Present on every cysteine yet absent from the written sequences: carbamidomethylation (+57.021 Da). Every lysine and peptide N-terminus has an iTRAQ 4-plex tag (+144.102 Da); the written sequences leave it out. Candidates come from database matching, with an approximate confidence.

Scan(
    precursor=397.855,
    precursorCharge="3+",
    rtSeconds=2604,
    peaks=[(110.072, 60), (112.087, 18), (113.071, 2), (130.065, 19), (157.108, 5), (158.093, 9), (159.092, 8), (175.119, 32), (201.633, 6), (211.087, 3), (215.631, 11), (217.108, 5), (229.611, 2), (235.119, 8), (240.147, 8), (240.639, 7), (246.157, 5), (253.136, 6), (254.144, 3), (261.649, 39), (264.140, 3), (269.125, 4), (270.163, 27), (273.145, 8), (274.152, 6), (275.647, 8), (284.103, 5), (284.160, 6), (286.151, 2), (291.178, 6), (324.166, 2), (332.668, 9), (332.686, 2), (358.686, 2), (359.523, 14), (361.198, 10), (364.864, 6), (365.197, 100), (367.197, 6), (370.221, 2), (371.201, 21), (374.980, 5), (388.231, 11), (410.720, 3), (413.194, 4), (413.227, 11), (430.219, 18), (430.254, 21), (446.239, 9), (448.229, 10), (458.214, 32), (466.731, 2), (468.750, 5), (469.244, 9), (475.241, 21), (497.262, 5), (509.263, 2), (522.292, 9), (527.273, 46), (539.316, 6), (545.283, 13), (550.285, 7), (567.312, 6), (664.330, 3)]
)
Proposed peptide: ERHPS[Phospho]WR, 99%
PTMs: phosphorylation on S5
Share of listed intensity explained: 56%
Bond coverage: 6 of 6
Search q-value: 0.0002
From protein: Eukaryotic translation initiation factor 4B (Eif4b, Q8BGD9)
Residues: 402-408
Measured neutral mass: 1190.543 Da
Stretches of unproven order: none
Annotation: 365.197 is parent-98(3+); 110.072 is imm H; 527.273 is y4-98; 175.119 is y1; 430.254 is b2; 430.219 is y3-98; 112.087 is imm R-17; 413.227 is b2-17; 215.631 is b2(2+); 361.198 is y2; 332.668 is y5-98(2+); 158.093 is y1-17; 235.119 is int. HP; 275.647 is b3-17(2+); 159.092 is imm W; 550.285 is b3-17; 567.312 is b3; 367.197 is b5-98(2+); 539.316 is a3; 284.160 is b3(2+); 274.152 is b1; 157.108 is y1-18; 246.157 is a1; 410.720 is y6-98(2+); 664.330 is y5-98; 264.140 is y4-98(2+); 332.686 is b4(2+)

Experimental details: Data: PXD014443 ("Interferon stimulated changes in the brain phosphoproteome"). Taxon: Mus musculus. Experimental condition: material: primary astrocytes; extract: singly phosphorylated peptides; fraction: 2. The digesting enzyme was trypsin. These spectra were measured on Q Exactive.